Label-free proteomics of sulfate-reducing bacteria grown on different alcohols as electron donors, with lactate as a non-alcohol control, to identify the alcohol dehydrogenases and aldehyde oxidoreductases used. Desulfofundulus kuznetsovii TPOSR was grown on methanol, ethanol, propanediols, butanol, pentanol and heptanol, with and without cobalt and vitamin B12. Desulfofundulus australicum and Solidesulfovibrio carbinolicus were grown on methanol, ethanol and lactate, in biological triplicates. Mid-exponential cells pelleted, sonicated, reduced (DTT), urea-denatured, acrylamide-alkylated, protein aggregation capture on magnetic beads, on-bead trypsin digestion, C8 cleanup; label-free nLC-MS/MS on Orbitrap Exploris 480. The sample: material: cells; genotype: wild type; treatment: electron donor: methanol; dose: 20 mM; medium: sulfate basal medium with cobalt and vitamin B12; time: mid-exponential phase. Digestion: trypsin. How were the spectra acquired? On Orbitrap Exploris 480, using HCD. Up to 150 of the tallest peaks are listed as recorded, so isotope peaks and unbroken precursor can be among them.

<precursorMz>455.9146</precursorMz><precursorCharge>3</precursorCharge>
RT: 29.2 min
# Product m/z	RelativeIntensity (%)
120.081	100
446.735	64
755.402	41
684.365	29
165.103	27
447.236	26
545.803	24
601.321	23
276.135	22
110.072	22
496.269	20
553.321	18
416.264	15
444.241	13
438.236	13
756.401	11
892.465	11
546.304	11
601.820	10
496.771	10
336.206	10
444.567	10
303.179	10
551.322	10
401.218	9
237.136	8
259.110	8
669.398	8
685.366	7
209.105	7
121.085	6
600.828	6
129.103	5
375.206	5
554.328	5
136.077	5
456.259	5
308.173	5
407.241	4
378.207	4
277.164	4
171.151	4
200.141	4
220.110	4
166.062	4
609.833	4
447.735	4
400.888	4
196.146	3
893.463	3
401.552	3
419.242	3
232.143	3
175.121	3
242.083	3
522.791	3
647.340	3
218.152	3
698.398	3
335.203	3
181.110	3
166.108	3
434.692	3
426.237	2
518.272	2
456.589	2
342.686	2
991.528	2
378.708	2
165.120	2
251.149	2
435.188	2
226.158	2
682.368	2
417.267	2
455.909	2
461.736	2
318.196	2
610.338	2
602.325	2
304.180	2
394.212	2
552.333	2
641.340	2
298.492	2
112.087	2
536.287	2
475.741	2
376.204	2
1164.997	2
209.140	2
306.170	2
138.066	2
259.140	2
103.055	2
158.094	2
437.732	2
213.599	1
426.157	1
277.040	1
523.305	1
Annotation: 110.072 = immonium H, 112.087 = immonium R-NH3, 120.081 = immonium F, 121.085 = immonium F 13C, 158.094 = y1-NH3, 175.121 = y1, 181.110 = int HA-CO, 209.105 = int HA, 209.140 = int VH-CO, 232.143 = y2, 237.136 = int VH, 251.149 = int HL, 259.110 = b2-NH3, 276.135 = b2, 277.164 = y5^2, 303.179 = y3, 304.180 = y3 13C, 306.170 = b5^2, 308.173 = int VHA, 336.206 = int VVH, 342.686 = y6^2, 375.206 = b3, 378.207 = y7^2, 378.708 = y7^2 13C, 407.241 = int VVHA, 416.264 = y4, 417.267 = y4 13C, 446.735 = y8^2, 447.236 = y8^2 13C, 447.735 = y8^2 13C2, 475.741 = b8^2, 496.269 = y9^2, 496.771 = y9^2 13C, 545.803 = y10^2, 546.304 = y10^2 13C, 553.321 = y5, 554.328 = y5 13C, 601.321 = y11-NH3^2, 601.820 = y11-NH3^2 13C, 602.325 = y11-NH3^2 13C2, 609.833 = y11^2, 610.338 = y11^2 13C, 682.368 = b6, 684.365 = y6, 685.366 = y6 13C, 755.402 = y7, 756.401 = y7 13C, 892.465 = y8, 893.463 = y8 13C, 991.528 = y9
Peptide call: FQVVHAMHLAGR, probability 0.99
Molecular formula: C61H96N20O14S
Explained intensity: 74%
Bonds covered: 11 of 11
Protein: 4Fe-4S dicluster domain-containing protein (C3Y92_00575, A0A4V0YQC4)
Protein positions: 251-262
Stretches of unproven order: none